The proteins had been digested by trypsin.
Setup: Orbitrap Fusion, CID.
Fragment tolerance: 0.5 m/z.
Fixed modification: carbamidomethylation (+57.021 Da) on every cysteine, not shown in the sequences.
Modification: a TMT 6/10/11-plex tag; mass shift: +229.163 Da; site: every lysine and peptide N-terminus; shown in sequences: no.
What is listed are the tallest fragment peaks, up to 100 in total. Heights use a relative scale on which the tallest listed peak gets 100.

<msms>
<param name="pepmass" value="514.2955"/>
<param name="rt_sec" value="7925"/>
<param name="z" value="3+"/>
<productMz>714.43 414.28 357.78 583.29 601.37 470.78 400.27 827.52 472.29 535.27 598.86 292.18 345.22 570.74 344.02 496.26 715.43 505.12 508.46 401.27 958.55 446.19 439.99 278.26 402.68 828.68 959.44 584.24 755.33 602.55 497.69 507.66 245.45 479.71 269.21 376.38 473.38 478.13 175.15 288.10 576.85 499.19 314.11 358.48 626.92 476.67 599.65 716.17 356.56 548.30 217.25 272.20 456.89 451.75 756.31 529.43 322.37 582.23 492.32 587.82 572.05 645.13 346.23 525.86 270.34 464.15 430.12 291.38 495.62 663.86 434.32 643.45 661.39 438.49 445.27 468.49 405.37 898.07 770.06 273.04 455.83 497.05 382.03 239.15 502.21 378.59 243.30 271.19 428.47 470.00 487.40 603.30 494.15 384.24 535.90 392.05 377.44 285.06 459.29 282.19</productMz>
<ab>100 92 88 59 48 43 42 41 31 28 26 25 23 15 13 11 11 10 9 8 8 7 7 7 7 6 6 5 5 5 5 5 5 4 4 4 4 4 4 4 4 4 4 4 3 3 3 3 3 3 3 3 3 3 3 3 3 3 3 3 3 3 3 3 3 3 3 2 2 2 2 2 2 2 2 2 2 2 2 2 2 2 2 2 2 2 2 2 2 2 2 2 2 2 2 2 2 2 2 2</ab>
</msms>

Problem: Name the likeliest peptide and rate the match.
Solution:
  NQELPADAPK	fairly high, 90%

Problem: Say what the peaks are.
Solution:
376.38  y1 +K
827.52  y6
414.28  y6^2+
470.78  y7^2+ +L
472.29  b2 +NQ
601.37  b3 +E
714.43  b4 +L
535.27  y8^2+ or b8^2+
583.29  b9^2+ or b3-H2O
508.46  prec-H2O^3+
602.55  b3 M+1
715.43  b4 M+1
828.68  y6 M+1